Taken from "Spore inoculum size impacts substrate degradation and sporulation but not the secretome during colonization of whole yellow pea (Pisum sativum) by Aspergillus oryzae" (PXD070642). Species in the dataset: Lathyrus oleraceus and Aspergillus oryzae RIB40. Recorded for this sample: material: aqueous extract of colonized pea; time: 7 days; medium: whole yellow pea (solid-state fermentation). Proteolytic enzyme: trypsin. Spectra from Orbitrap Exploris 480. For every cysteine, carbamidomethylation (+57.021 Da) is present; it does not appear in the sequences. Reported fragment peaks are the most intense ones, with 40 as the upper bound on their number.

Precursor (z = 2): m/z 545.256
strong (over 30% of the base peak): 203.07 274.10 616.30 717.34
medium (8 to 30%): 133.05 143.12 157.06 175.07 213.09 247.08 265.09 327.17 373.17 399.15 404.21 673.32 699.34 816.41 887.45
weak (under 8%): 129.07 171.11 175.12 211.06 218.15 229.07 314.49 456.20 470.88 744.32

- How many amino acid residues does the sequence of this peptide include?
  It has 11 residues.

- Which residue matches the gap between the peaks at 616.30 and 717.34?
  The interval measures 101.04 and matches threonine (T), residue mass 101.05.

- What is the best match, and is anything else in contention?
  SDAVTPDGEAK
Probability: 99%
Runners-up: -

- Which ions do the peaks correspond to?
  y2 +AK 218.15; y4 +GE 404.21; y6 +PD 616.30; y7 +T 717.34; y8 +V 816.41; y9 +A 887.45; b2 +SD 203.07; b3 +A 274.10; b4 +V 373.17; y7-H2O 699.34; a2 175.07; internal AV-CO 143.12; internal AV 171.11; internal PD 213.09; internal PDGE 399.15

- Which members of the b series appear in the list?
  b2, b3 and b4.

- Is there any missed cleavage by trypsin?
  No missed cleavages.